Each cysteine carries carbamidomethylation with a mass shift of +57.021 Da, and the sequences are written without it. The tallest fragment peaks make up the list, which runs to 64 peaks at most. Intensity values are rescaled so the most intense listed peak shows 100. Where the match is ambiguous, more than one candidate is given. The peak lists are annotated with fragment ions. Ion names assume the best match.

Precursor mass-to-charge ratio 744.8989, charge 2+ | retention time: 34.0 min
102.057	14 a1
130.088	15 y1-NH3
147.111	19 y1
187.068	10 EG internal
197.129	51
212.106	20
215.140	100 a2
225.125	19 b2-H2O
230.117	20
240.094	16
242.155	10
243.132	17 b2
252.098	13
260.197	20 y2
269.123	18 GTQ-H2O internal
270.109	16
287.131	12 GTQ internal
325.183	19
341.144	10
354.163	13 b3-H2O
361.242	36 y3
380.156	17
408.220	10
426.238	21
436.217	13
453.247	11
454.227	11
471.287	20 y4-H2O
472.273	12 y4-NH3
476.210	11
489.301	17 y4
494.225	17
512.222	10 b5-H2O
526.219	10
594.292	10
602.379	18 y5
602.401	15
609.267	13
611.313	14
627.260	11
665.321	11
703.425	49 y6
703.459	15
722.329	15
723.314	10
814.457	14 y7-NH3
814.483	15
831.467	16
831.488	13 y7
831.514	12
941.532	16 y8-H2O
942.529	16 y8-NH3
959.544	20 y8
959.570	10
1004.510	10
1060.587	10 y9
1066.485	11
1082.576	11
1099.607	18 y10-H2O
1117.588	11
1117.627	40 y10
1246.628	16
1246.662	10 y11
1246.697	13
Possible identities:
#1 ELEGTQQTLQTIK, probability 99%
Modified residues: none
Chemical formula: C63H109N17O24
Theoretical neutral mass: 1487.7831 Da
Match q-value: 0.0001
Species: Mus musculus
Measured neutral mass: 1487.783 Da

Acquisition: Sample species: Mus musculus. The sample: material: testis; genotype: PRSS37-EGFP knock-in heterozygous; extract: anti-GFP immunoprecipitation. The protease here was trypsin. The spectra were recorded on TripleTOF 5600.